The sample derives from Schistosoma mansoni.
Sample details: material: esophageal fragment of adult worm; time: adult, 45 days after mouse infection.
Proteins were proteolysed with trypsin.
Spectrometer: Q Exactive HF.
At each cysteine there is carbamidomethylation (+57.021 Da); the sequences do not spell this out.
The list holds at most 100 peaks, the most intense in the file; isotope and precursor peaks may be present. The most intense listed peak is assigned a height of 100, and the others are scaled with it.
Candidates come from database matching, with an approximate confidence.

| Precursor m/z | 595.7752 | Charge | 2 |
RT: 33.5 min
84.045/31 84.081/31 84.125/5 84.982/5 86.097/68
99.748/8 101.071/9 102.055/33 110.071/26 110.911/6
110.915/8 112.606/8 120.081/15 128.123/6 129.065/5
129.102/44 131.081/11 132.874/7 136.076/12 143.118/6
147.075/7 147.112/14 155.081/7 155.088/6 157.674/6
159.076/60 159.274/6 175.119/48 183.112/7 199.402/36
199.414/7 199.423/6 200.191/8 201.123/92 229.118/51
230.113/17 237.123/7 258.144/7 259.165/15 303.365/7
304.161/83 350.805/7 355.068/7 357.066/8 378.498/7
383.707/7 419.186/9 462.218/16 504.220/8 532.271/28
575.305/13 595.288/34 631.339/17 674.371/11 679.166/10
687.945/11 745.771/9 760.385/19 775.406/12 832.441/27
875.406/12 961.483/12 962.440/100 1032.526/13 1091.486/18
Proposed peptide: VESDEVLDER
Conf.: 0.90
Molecular formula: C48H79N13O22
Monoisotopic mass: 1189.5463 Da
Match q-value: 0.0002
Protein's organism: Schistosoma mansoni
Neutral mass: 1189.536 Da
Order not shown by the fragments: none
Peak annotations: 962.440 y8 | 201.123 a2 | 304.161 y2 | 86.097 imm L/I | 229.118 b2 | 175.119 y1 | 102.055 imm E | 84.045 imm E-18 | 532.271 y4 | 760.385 y6 | 1091.486 y9 | 631.339 y5 | 875.406 y7 | 419.186 y3